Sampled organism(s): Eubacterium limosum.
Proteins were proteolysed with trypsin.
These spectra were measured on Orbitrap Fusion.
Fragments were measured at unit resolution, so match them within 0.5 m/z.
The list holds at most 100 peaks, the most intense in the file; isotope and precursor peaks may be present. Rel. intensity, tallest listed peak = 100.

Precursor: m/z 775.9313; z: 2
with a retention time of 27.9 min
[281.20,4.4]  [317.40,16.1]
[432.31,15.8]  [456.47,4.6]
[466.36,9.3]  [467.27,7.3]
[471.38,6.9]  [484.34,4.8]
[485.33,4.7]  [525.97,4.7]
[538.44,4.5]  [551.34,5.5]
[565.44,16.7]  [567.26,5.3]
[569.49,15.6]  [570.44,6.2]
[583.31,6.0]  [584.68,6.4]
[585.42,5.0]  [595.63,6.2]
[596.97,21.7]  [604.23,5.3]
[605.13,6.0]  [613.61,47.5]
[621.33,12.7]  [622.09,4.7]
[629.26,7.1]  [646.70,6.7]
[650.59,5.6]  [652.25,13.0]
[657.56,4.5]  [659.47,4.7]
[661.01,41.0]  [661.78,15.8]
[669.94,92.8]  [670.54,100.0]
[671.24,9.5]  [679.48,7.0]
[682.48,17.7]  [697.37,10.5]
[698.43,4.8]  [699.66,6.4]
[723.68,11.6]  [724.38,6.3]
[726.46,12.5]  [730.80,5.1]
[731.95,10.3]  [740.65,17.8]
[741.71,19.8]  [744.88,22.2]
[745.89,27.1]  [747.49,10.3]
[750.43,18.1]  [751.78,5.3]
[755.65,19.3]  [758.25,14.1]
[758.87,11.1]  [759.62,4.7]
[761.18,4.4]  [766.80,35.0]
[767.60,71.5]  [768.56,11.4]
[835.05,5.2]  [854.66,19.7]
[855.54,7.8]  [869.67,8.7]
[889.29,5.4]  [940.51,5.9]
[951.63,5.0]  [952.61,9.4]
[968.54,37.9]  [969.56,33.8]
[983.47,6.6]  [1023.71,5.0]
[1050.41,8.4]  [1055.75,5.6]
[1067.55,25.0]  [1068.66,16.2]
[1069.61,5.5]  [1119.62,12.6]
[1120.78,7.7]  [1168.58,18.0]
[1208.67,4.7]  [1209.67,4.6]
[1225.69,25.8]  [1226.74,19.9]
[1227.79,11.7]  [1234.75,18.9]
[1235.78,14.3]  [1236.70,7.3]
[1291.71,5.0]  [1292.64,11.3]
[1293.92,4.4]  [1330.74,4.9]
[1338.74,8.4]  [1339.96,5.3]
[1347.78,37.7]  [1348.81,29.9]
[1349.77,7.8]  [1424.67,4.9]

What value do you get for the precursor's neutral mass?
1549.848 Da, from (m/z − 1.00728) × 2.

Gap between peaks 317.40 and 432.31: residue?
Subtraction gives 114.91, which matches the residue mass of aspartate (D) (115.03).

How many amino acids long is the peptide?
15 residues.

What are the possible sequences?
VIIGTVNGDLHDIGK - secure

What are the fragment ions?
y3 = 317.40, y4 = 432.31, y5 = 569.49, y6 = 682.48, y9 = 968.54, y10 = 1067.55, y11 = 1168.58, y12 = 1225.69, y12 2+ = 613.61, y13 = 1338.74, y13 2+ = 669.94, b5 = 484.34, b6 = 583.31, b7 = 697.37, b9 = 869.67, b11 = 1119.62, b12 = 1234.75, b13 = 1347.78, y5-H2O = 551.34, y12-NH3 = 1208.67, y13-H2O 2+ = 661.01, b5-H2O = 466.36, b6-H2O = 565.44, b7-H2O = 679.48, b13-NH3 = 1330.74, a5 = 456.47, y14 2+ or a8 = 726.46, precursor-H2O 2+ = 766.80, y5 M+1 = 570.44, b7 M+1 = 698.43, y10 M+1 = 1068.66, b11 M+1 = 1120.78, y12 M+1 = 1226.74, b12 M+1 = 1235.78, b13 M+1 = 1348.81

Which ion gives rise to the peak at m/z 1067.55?
m/z 1067.55 corresponds to y10, i.e. the last 10 residues (VNGDLHDIGK), charge 1+.

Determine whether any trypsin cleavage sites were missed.
No.

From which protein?
Methyltransferase (B2M23_16855, A0AAC9QX04), residues 91 to 105; it is shared, with other genes numbering 3.

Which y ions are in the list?
y3, y4, y5, y6, y9, y10, y11, y12 and y13.